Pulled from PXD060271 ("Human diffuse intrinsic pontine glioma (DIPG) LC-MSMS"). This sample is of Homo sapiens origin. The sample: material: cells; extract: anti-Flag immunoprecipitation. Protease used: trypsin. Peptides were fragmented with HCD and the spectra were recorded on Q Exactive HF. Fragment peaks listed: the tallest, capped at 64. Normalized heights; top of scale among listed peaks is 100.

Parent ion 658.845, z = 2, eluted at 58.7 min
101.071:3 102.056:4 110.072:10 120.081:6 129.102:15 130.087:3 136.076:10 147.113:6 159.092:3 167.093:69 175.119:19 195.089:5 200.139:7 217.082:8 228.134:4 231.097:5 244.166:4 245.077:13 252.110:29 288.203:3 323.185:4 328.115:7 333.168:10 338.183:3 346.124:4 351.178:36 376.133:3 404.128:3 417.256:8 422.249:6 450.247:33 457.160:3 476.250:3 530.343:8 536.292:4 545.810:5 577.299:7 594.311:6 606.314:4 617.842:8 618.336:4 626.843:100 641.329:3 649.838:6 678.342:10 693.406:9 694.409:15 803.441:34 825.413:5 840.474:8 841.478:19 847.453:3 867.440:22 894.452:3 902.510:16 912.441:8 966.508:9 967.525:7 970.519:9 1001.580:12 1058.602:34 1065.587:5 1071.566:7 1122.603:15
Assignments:
- 175.119: y1 +R
- 867.440: y7
- 966.508: y8 +V
- 1065.587: y9 +V
- 1122.603: y10 +G
- 252.110: b2 +H[Carbamidomethyl]G
- 351.178: b3 +V
- 450.247: b4 +V
- 803.441: y7-CH4SO
- 902.510: y8-CH4SO
- 1001.580: y9-CH4SO
- 1058.602: y10-CH4SO
- 333.168: b3-H2O
- 167.093: a1
- 323.185: a3
- 422.249: a4
- 626.843: precursor-CH4SO++
- 649.838: precursor-H2O++
- 110.072: imm. H
- 136.076: imm. Y
Candidate peptides:
#1 H[Carbamidomethyl]GVVPLATYM[Oxidation]R	uncertain, 60%
#2 [Carbamidomethyl]-HGVVPLATYM[Oxidation]R	outside chance, 30%
The doubt is over which residue is modified.
From protein: Large ribosomal subunit protein eL21 (RPL21, P46778)